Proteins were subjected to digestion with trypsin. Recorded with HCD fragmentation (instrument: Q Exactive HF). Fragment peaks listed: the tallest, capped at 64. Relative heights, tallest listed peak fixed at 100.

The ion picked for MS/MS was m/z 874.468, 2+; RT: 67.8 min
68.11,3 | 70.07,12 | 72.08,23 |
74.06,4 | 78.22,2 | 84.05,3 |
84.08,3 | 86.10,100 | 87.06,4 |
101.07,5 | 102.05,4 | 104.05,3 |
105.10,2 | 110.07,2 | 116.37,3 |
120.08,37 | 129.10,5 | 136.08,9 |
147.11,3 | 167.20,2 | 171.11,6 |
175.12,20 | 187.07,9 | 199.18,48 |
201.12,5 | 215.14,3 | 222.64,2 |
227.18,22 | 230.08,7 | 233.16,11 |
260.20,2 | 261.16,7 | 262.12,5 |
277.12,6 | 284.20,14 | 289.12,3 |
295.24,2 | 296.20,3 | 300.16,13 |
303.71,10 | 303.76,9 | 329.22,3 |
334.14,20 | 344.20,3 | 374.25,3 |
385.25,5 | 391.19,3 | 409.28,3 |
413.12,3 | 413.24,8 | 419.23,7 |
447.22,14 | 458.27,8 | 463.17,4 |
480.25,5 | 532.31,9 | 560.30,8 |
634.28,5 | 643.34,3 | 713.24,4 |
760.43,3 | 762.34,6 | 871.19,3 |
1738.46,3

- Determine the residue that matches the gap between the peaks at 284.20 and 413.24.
  The difference is 129.04, which corresponds to glutamate (E), residue mass 129.04.

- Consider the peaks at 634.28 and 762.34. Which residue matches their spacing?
  Taking the difference yields 128.06, in agreement with glutamine (Q), residue mass 128.06.

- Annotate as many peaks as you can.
  175.12 is y1; 391.19 is y3; 634.28 is y5; 762.34 is y6; 227.18 is b2; 284.20 is b3; 413.24 is b4; 560.30 is b5; 199.18 is a2; 385.25 is a4; 532.31 is a5; 171.11 is int. LG; 187.07 is int. GE; 201.12 is int. TV; 215.14 is int. LT; 233.16 is int. FL-CO; 261.16 is int. FL; 277.12 is int. EF; 300.16 is int. LGE; 334.14 is int. GEF; 447.22 is int. LGEF; 72.08 is V immonium; 74.06 is T immonium; 84.05 is E-H2O immonium; 86.10 is L/I immonium; 87.06 is N immonium; 101.07 is Q immonium; 102.05 is E immonium; 120.08 is F immonium

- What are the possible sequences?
  ILGEFLTVIQNETDR
Est. probability: 99%
Runners-up: -